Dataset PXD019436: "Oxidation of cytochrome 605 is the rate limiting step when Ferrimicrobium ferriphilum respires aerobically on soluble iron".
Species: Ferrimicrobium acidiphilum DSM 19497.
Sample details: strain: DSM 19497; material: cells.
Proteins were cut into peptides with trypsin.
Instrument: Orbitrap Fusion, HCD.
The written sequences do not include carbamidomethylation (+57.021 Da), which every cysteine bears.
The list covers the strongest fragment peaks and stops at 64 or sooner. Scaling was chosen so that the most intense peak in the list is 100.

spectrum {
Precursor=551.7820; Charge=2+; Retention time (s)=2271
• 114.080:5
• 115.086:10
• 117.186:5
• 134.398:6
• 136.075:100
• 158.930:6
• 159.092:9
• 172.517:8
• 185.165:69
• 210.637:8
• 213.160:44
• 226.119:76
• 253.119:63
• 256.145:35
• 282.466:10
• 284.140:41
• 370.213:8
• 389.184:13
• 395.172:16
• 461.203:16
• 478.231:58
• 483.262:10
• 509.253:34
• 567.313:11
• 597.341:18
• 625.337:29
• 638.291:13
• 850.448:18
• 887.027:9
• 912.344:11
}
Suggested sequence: VIEPWPQYA
ID confidence: low, 50%
Measured neutral mass: 1101.549 Da
Fragment ions:
253.12  y2 +YA
478.23  y4 +PQ
213.16  b2 +VI
625.34  b5 +EPW
850.45  b7 +PQ
461.20  y4-NH3
185.17  a2
597.34  a5
226.12  internal PQ
256.15  internal PW-CO
284.14  internal PW
389.18  internal PQY
509.25  internal PWPQ
136.08  imm(Y)
159.09  imm(W)